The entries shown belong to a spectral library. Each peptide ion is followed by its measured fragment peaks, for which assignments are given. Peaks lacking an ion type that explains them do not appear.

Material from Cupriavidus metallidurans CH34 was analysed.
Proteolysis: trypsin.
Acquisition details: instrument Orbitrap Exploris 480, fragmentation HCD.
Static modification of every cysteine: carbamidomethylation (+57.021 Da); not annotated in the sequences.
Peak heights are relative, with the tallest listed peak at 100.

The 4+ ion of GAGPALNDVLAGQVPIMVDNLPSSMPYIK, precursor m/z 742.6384
[211.144,45] <int. PI>
[230.077,7] <int. ND>
[233.129,8] <int. PY-CO>
[257.125,13] <int. AGQ>
[260.197,12] <y(2)>
[261.123,19] <int. PY>
[272.124,7] <int. PSS>
[329.144,8] <int. NDV>
[342.184,29] <int. PIM>
[346.146,7] <int. MVD>
[374.207,10] <int. PYI>
[403.164,8] <int. PSSM>
[441.254,10] <int. VPIM>
[442.229,7] <int. LNDV>
[461.739,31] <y(8) 2+>
[467.261,10] <b(6)>
[520.312,55] <y(4)>
[556.280,23] <int. PIMVD>
[651.352,7] <y(5)>
[670.320,16] <int. PIMVDN>
[696.332,7] <b(8)>
[738.384,14] <y(6)>
[777.386,9] <b(9)-H2O>
[778.374,10] <b(9)-NH3>
[795.399,23] <b(9)>
[825.418,20] <y(7)>
[908.482,20] <b(10)>
[922.469,100] <y(8)>
[979.517,11] <b(11)>
[1036.546,8] <b(12)>
[1147.574,7] <b(13)-NH3>
[1149.592,9] <y(10)>
[1164.599,16] <b(13)>
[1263.670,13] <b(14)>
[1494.730,8] <y(13)>
Assignment confidence: 0.99

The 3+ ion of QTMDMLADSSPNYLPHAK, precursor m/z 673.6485
[185.092,11] <int. SP>
[187.071,8] <int. AD>
[200.139,8] <y(2)-H2O>
[212.103,32] <b(2)-H2O>
[218.149,13] <y(2)>
[230.112,7] <b(2)>
[235.119,32] <int. PH>
[247.074,19] <int. MD>
[300.155,6] <int. LAD>
[306.154,8] <int. PHA>
[355.209,15] <y(3)>
[375.168,12] <int. PNY>
[378.115,7] <int. MDM>
[434.251,8] <y(4)-H2O>
[452.261,100] <y(4)>
[458.170,15] <b(4)-H2O>
[459.153,39] <b(4)-NH3>
[470.256,27] <y(8) 2+>
[476.180,9] <b(4)>
[565.346,12] <y(5)>
[589.206,16] <b(5)-H2O>
[590.196,11] <b(5)-NH3>
[607.218,9] <b(5)>
[702.294,16] <b(6)-H2O>
[703.270,7] <b(6)-NH3>
[720.303,9] <b(6)>
[728.411,17] <y(6)>
[773.335,6] <b(7)-H2O>
[842.454,20] <y(7)>
[888.362,9] <b(8)-H2O>
[939.504,46] <y(8)>
[1026.547,6] <y(9)>
[1228.596,6] <y(11)>
[1299.635,6] <y(12)>
Assignment confidence: 0.99